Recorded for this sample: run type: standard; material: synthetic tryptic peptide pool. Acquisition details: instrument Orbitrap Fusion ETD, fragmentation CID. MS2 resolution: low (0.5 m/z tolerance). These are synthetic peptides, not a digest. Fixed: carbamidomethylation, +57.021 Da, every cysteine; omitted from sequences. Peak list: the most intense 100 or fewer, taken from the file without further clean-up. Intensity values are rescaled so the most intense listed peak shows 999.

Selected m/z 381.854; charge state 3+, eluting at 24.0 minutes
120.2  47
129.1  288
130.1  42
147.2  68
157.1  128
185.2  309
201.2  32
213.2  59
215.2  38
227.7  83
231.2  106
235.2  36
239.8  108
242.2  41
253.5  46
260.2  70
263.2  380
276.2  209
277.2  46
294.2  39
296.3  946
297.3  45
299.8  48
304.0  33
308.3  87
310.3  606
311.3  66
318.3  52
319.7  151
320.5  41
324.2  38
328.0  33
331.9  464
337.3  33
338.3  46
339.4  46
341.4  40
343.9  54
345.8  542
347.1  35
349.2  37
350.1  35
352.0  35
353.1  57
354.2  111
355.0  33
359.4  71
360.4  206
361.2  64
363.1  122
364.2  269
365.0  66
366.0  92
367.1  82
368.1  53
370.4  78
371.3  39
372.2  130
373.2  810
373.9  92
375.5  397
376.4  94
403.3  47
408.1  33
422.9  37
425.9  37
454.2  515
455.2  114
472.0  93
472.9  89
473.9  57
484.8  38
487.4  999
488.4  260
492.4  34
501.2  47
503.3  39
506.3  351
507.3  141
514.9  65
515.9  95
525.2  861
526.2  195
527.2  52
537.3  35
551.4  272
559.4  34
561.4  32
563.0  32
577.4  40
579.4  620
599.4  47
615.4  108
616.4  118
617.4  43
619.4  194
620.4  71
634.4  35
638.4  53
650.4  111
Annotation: y1+ 147.2 | y2+ 294.2 | y3+ 454.2 | y3++ 227.7 | y4+ 525.2 | y4++ 263.2 | y5+ 638.4 | y5++ 319.7 | b4+ 506.3 | b5+ 619.4 | b5++ 310.3 | b6++ 345.8 | y1-H2O+ 129.1 | y2-H2O+ 276.2 | y3+ 13C 455.2 | b4+ 13C 507.3 | y4+ 13C 526.2 | b5+ 13C 620.4
Suggested sequence: MRAFLACM(+15.99)K, 99%
Modified residues: oxidation on M8
Elemental formula: C48H82N14O12S3
Monoisotopic mass: 1142.5399 Da
Intensity explained: 33%
Cleavages seen: 5 of 8
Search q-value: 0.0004
Measured neutral mass: 1142.540 Da